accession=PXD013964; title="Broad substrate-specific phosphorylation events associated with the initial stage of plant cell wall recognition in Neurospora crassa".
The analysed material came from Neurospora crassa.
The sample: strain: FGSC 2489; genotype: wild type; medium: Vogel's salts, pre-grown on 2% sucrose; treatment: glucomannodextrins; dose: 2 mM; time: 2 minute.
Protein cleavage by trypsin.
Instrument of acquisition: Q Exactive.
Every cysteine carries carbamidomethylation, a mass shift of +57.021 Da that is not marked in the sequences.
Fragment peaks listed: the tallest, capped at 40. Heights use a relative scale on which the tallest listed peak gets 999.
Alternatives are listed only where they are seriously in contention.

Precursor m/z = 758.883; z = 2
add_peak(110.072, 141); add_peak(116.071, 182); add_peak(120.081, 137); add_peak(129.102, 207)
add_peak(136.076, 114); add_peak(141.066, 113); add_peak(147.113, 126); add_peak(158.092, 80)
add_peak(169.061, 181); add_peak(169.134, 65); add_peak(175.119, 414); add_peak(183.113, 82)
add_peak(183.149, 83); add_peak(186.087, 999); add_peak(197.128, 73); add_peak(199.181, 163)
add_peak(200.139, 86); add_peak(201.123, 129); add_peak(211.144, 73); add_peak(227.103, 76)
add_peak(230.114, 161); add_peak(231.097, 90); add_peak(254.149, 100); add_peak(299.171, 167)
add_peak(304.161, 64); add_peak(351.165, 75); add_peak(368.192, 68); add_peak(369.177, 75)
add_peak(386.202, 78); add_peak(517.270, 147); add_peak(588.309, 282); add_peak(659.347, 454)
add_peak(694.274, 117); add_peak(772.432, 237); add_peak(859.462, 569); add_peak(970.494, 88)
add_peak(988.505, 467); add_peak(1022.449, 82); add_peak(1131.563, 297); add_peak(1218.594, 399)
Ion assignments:
175.119	y1 +R
304.161	y2 +E
517.270	y4 +NV
588.309	y5 +A
659.347	y6 +A
772.432	y7 +L
859.462	y8 +S
988.505	y9 +E
1131.563	y10 +E[+14.0157]
1218.594	y11 +S
186.087	b2 +AN
299.171	b3 +L
386.202	b4 +S
970.494	y9-H2O
169.061	b2-NH3
368.192	b4-H2O
369.177	b4-NH3
158.092	a2
183.113	int(LS-H2O)
201.123	int(LS)
231.097	int(SE[+14.0157])
Candidate peptides:
1. ANLSE[+14.0157]ESLAANVER (strong)
Modified residues: methylation on E5; Elemental formula: C62H105N19O25; Backbone bonds with an ion: 11 of 13; Protein's organism: Neurospora crassa; Precursor neutral mass: 1515.751 Da; Order not fixed by the main ion series: A1-N2, N11-V12